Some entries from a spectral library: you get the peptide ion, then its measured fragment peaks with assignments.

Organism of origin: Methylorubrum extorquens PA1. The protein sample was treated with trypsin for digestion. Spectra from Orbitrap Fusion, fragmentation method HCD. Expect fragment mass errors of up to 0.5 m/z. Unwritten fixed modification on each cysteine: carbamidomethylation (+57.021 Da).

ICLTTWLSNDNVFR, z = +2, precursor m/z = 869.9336
m/z: 131.33 rel_int: 22; m/z: 158.93 rel_int: 11
m/z: 200.23 rel_int: 10; m/z: 242.13 rel_int: 16
m/z: 246.13 rel_int: 30 ion: a2+; m/z: 257.03 rel_int: 16
m/z: 274.08 rel_int: 74 ion: b2+; m/z: 294.20 rel_int: 12
m/z: 296.22 rel_int: 13; m/z: 322.17 rel_int: 23 ion: y2+
m/z: 357.08 rel_int: 13; m/z: 387.25 rel_int: 25 ion: b3+
m/z: 437.39 rel_int: 11; m/z: 440.26 rel_int: 14
m/z: 442.30 rel_int: 15; m/z: 443.18 rel_int: 10
m/z: 453.29 rel_int: 10; m/z: 458.16 rel_int: 47
m/z: 508.39 rel_int: 16; m/z: 513.56 rel_int: 12
m/z: 525.96 rel_int: 24; m/z: 535.42 rel_int: 26 ion: y4+
m/z: 554.28 rel_int: 16; m/z: 566.53 rel_int: 14
m/z: 568.55 rel_int: 14; m/z: 574.31 rel_int: 12
m/z: 597.32 rel_int: 21; m/z: 630.66 rel_int: 12
m/z: 634.65 rel_int: 20; m/z: 638.96 rel_int: 18
m/z: 644.45 rel_int: 18; m/z: 646.69 rel_int: 13
m/z: 650.54 rel_int: 14; m/z: 651.80 rel_int: 12
m/z: 693.36 rel_int: 11; m/z: 703.11 rel_int: 13
m/z: 725.76 rel_int: 16; m/z: 726.98 rel_int: 14
m/z: 729.40 rel_int: 17; m/z: 730.55 rel_int: 29
m/z: 734.58 rel_int: 10; m/z: 739.45 rel_int: 12
m/z: 740.81 rel_int: 13; m/z: 747.48 rel_int: 21 ion: a6+
m/z: 757.60 rel_int: 22; m/z: 764.43 rel_int: 17 ion: y6+
m/z: 775.52 rel_int: 22 ion: b6+; m/z: 813.51 rel_int: 13 ion: y13++
m/z: 843.45 rel_int: 13; m/z: 851.48 rel_int: 100 ion: y7+
m/z: 852.47 rel_int: 26 ion: y7+ 13C; m/z: 859.13 rel_int: 11
m/z: 866.19 rel_int: 19; m/z: 904.16 rel_int: 11
m/z: 942.75 rel_int: 14; m/z: 964.52 rel_int: 72 ion: y8+
m/z: 965.56 rel_int: 13 ion: y8+ 13C; m/z: 1056.38 rel_int: 28
m/z: 1150.60 rel_int: 51 ion: y9+; m/z: 1151.61 rel_int: 18 ion: y9+ 13C
m/z: 1251.68 rel_int: 42 ion: y10+; m/z: 1264.42 rel_int: 12
m/z: 1289.64 rel_int: 12; m/z: 1352.70 rel_int: 12 ion: y11+
Estimated confidence: 0.99

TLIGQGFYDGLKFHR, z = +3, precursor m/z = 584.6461
m/z: 115.18 rel_int: 9; m/z: 120.08 rel_int: 9 ion: imm F
m/z: 129.16 rel_int: 27; m/z: 136.16 rel_int: 13 ion: imm Y
m/z: 157.17 rel_int: 8; m/z: 159.10 rel_int: 8
m/z: 175.08 rel_int: 20 ion: y1+; m/z: 183.20 rel_int: 12
m/z: 187.20 rel_int: 100 ion: a2+; m/z: 188.14 rel_int: 10
m/z: 215.14 rel_int: 45 ion: b2+; m/z: 229.12 rel_int: 10
m/z: 283.18 rel_int: 10; m/z: 284.14 rel_int: 16
m/z: 308.86 rel_int: 8; m/z: 312.10 rel_int: 9 ion: y2+
m/z: 320.56 rel_int: 9; m/z: 451.07 rel_int: 10
m/z: 459.30 rel_int: 9 ion: y3+; m/z: 466.16 rel_int: 8
m/z: 490.82 rel_int: 14; m/z: 515.18 rel_int: 10
m/z: 518.60 rel_int: 16 ion: y8++; m/z: 526.51 rel_int: 14
m/z: 533.28 rel_int: 10; m/z: 535.72 rel_int: 20
m/z: 537.25 rel_int: 10; m/z: 537.98 rel_int: 14
m/z: 540.13 rel_int: 9; m/z: 542.35 rel_int: 9
m/z: 544.55 rel_int: 8; m/z: 550.30 rel_int: 14
m/z: 576.01 rel_int: 78; m/z: 576.86 rel_int: 9
m/z: 579.01 rel_int: 14 ion: prec-H2O+++; m/z: 587.42 rel_int: 12 ion: y4+
m/z: 590.58 rel_int: 10; m/z: 591.56 rel_int: 11
m/z: 620.38 rel_int: 27 ion: y10++; m/z: 621.20 rel_int: 13
m/z: 629.86 rel_int: 11; m/z: 665.80 rel_int: 10
m/z: 675.87 rel_int: 13; m/z: 684.64 rel_int: 15 ion: y11++
m/z: 695.47 rel_int: 12; m/z: 704.34 rel_int: 12
m/z: 712.83 rel_int: 80 ion: y12++; m/z: 713.48 rel_int: 48
m/z: 729.27 rel_int: 10; m/z: 734.75 rel_int: 14
m/z: 739.31 rel_int: 10; m/z: 743.38 rel_int: 8
m/z: 757.64 rel_int: 24 ion: y6+; m/z: 760.59 rel_int: 13
m/z: 761.63 rel_int: 9; m/z: 769.51 rel_int: 63 ion: y13++
m/z: 770.40 rel_int: 8; m/z: 782.52 rel_int: 9
m/z: 819.90 rel_int: 10; m/z: 848.31 rel_int: 10
m/z: 872.49 rel_int: 12 ion: y7+; m/z: 873.46 rel_int: 9
m/z: 1035.67 rel_int: 9 ion: y8+; m/z: 1239.70 rel_int: 13 ion: y10+
Estimated confidence: 0.99